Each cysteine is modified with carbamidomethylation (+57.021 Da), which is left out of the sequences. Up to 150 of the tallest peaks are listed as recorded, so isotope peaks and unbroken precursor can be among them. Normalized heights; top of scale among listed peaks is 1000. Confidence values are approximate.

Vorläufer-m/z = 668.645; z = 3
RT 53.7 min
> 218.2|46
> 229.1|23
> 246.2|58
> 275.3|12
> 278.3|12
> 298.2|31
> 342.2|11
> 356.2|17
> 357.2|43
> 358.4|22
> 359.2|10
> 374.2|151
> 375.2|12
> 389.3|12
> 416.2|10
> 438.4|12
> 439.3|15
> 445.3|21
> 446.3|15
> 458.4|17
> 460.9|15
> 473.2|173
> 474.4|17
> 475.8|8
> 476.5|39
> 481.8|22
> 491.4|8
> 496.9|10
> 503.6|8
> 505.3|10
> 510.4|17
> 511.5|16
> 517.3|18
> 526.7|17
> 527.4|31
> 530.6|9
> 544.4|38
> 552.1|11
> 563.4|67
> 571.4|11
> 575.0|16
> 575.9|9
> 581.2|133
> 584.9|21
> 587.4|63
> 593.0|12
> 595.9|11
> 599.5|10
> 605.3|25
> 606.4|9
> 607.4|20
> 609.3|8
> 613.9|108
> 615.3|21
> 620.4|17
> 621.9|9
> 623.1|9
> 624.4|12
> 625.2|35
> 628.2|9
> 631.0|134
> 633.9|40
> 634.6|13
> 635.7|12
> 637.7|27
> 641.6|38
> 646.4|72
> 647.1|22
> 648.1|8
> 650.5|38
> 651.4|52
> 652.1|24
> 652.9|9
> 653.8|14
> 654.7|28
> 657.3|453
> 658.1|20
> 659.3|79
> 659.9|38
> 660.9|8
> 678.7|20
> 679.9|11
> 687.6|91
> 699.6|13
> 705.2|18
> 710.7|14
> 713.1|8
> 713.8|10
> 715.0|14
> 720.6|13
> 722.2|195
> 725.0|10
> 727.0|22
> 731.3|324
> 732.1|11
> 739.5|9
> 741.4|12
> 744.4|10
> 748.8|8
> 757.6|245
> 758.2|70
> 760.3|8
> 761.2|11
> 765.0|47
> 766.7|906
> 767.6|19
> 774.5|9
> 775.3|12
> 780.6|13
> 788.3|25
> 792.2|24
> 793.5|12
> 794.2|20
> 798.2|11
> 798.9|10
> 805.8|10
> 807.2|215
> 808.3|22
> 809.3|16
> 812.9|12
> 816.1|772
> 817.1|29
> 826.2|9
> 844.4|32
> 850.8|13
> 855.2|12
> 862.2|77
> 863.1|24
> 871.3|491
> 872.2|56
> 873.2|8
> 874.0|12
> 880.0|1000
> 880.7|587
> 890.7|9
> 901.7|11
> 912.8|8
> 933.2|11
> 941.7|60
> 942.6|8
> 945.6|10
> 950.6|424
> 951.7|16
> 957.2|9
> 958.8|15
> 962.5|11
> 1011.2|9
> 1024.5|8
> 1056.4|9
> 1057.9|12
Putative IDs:
  NMQVASFTYSHMMSLTR: 0.99
Calculated monoisotopic mass: 2002.9063 Da
Peak annotations: 218.2 is a2 | 229.1 is b2-NH3 | 246.2 is b2 | 357.2 is b3-NH3 | 374.2 is b3 | 375.2 is b3 M+1 | 473.2 is b4 | 474.4 is b4 M+1 | 476.5 is y4 | 563.4 is y9++ | 613.9 is y10++ | 631.0 is y16+++ or b6 | 633.9 is b11++ | 687.6 is y11++ | 722.2 is y12-H2O++ or y12-NH3++ | 731.3 is y12++ | 757.6 is y13-H2O++ | 765.0 is b13++ | 766.7 is y13++ | 807.2 is y14-H2O++ | 816.1 is y14++ | 880.0 is y15++

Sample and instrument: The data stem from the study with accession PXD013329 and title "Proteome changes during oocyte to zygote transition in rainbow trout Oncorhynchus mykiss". The analysed material came from Oncorhynchus mykiss. Recorded for this sample: material: egg; extract: 1% SDS lysate, in-gel trypsin digest. Peptides were generated by digestion with trypsin. Setup: LTQ Orbitrap Elite, CID. Expect fragment mass errors of up to 0.5 m/z.